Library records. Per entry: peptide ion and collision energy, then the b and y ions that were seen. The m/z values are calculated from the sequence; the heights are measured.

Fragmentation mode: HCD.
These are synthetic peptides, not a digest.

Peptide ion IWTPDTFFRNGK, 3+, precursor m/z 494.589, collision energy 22
300.171 | 170 = b2; 401.218 | 30 = b3; 435.235 | 40 = y7++; 492.749 | 10 = y8++
541.275 | 300 = y9++; 582.795 | 40 = b9++; 591.799 | 999 = y10++; 684.838 | 320 = y11++
1081.542 | 10 = y9

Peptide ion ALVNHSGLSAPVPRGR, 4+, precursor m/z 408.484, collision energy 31
175.119 | 40 = y1; 185.128 | 150 = b2; 232.140 | 10 = y2; 243.151 | 40 = y4++
341.211 | 190 = y6++; 376.730 | 90 = y7++; 411.899 | 430 = y12+++; 420.246 | 250 = y8++
449.913 | 200 = y13+++; 476.788 | 60 = y9++; 482.936 | 160 = y14+++; 485.294 | 80 = y4
505.299 | 619 = y10++; 520.630 | 60 = y15+++; 548.815 | 999 = y11++; 617.344 | 280 = y12++
674.366 | 170 = y13++; 679.352 | 20 = b7; 681.415 | 110 = y6; 839.485 | 20 = y8

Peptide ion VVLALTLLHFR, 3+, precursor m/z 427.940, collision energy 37
175.119 | 460 = y1; 199.144 | 380 = b2; 230.127 | 90 = y3++; 322.187 | 230 = y2
343.211 | 70 = y5++; 393.735 | 100 = y6++; 459.246 | 529 = y3; 572.330 | 629 = y4
685.414 | 579 = y5; 786.462 | 999 = y6; 899.546 | 400 = y7; 970.583 | 270 = y8

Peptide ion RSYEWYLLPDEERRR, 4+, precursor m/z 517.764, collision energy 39
175.119 | 609 = y1; 244.140 | 50 = b2; 244.164 | 80 = y3++; 308.686 | 90 = y4++
319.834 | 110 = y7+++; 331.220 | 30 = y2; 361.666 | 30 = b5++; 373.207 | 350 = y5++
407.204 | 200 = b3; 430.720 | 90 = y6++; 479.247 | 959 = y7++; 487.321 | 30 = y3
535.789 | 430 = y8++; 536.246 | 999 = b4; 592.331 | 559 = y9++; 673.862 | 150 = y10++
722.326 | 569 = b5; 766.902 | 10 = y11++; 885.389 | 310 = b6; 957.486 | 10 = y7
998.473 | 120 = b7

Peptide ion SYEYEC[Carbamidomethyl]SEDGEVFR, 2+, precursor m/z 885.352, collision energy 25
175.119 | 160 = y1; 251.103 | 619 = b2; 322.187 | 260 = y2; 380.145 | 599 = b3
421.256 | 260 = y3; 607.320 | 340 = y5; 614.251 | 100 = y10++; 695.783 | 130 = y11++
722.347 | 220 = y6; 760.304 | 150 = y12++; 851.389 | 230 = y7; 938.421 | 519 = y8
1098.452 | 999 = y9; 1227.495 | 629 = y10; 1390.558 | 739 = y11; 1448.516 | 100 = b12
1519.601 | 310 = y12

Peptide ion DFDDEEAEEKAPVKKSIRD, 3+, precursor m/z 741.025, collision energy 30
263.103 | 633 = b2; 290.146 | 28 = y2; 309.682 | 14 = y5++; 373.730 | 98 = y6++
378.130 | 338 = b3; 403.230 | 28 = y3; 471.790 | 267 = y8++; 490.262 | 211 = y4
493.157 | 183 = b4; 507.309 | 169 = y9++; 571.356 | 155 = y10++; 618.357 | 225 = y5
622.199 | 98 = b5; 635.878 | 211 = y11++; 700.399 | 281 = y12++; 735.917 | 633 = y13++
746.452 | 141 = y6; 751.242 | 56 = b6; 800.439 | 535 = y14++; 822.279 | 28 = b7
845.520 | 42 = y7; 864.960 | 394 = y15++; 922.473 | 563 = y16++; 942.573 | 408 = y8
979.987 | 999 = y17++; 1013.610 | 197 = y9; 1141.705 | 42 = y10; 1270.748 | 28 = y11
1279.496 | 42 = b11

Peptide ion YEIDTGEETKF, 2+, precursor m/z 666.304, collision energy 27
166.086 | 30 = y1; 293.113 | 999 = b2; 294.181 | 90 = y2; 395.229 | 90 = y3
406.197 | 60 = b3; 520.251 | 30 = y9++; 521.224 | 50 = b4; 524.271 | 50 = y4
622.272 | 20 = b5; 653.314 | 20 = y5; 710.336 | 140 = y6; 808.336 | 10 = b7
811.383 | 220 = y7; 926.410 | 420 = y8; 937.379 | 20 = b8; 1038.426 | 20 = b9
1039.494 | 609 = y9; 1168.537 | 100 = y10

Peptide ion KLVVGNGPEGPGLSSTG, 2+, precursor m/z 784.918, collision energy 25
177.087 | 709 = y2; 242.186 | 80 = b2; 264.119 | 260 = y3; 341.255 | 599 = b3
351.151 | 400 = y4; 440.323 | 979 = b4; 464.235 | 80 = y5; 497.345 | 180 = b5
521.257 | 60 = y6; 553.304 | 370 = b12++; 609.846 | 809 = b13++; 611.388 | 310 = b6
618.309 | 899 = y7; 653.362 | 819 = b14++; 668.409 | 210 = b7; 675.331 | 799 = y8
696.878 | 180 = b15++; 747.402 | 160 = b16++; 894.504 | 949 = b9; 901.426 | 200 = y10
951.526 | 739 = b10; 958.448 | 340 = y11; 1048.579 | 70 = b11; 1072.491 | 50 = y12
1105.600 | 500 = b12; 1129.512 | 410 = y13; 1218.684 | 999 = b13; 1228.580 | 200 = y14
1305.716 | 410 = b14; 1392.748 | 140 = b15

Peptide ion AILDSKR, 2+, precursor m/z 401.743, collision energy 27
175.119 | 80 = y1; 185.128 | 260 = b2; 253.140 | 10 = y4++; 298.213 | 20 = b3
309.682 | 280 = y5++; 366.224 | 110 = y6++; 390.246 | 160 = y3; 505.273 | 330 = y4
618.357 | 999 = y5; 731.441 | 20 = y6

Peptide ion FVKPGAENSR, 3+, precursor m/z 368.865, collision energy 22
175.119 | 20 = y1; 247.144 | 80 = b2; 262.151 | 50 = y2; 300.679 | 20 = b6++
365.200 | 30 = b7++; 365.678 | 320 = y7++; 376.194 | 180 = y3; 429.725 | 999 = y8++
479.259 | 350 = y9++; 505.237 | 80 = y4; 529.313 | 20 = b5; 576.274 | 20 = y5
600.350 | 30 = b6; 633.295 | 50 = y6; 730.348 | 400 = y7

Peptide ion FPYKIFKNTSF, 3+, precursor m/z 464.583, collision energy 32
166.086 | 999 = y1; 245.128 | 130 = b2; 253.118 | 240 = y2; 354.166 | 20 = y3
372.190 | 20 = y6++; 408.192 | 40 = b3; 468.209 | 30 = y4; 492.779 | 150 = y8++
536.287 | 80 = b4; 574.311 | 140 = y9++; 596.304 | 270 = y5; 613.832 | 50 = b10++
622.837 | 280 = y10++; 649.371 | 240 = b5; 743.372 | 350 = y6; 796.439 | 40 = b6
856.456 | 280 = y7; 984.551 | 240 = y8; 1147.615 | 50 = y9

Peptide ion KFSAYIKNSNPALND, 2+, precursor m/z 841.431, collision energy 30
248.088 | 466 = y2; 276.171 | 311 = b2; 361.172 | 178 = y3; 434.240 | 122 = b4
529.262 | 999 = y5; 597.303 | 500 = b5; 625.830 | 189 = b11++; 661.349 | 944 = b12++
710.387 | 655 = b6; 717.891 | 810 = b13++; 774.912 | 300 = b14++; 838.482 | 278 = b7
952.525 | 133 = b8; 972.474 | 233 = y9; 1085.559 | 122 = y10; 1153.600 | 810 = b10
1321.690 | 211 = b12; 1406.691 | 178 = y13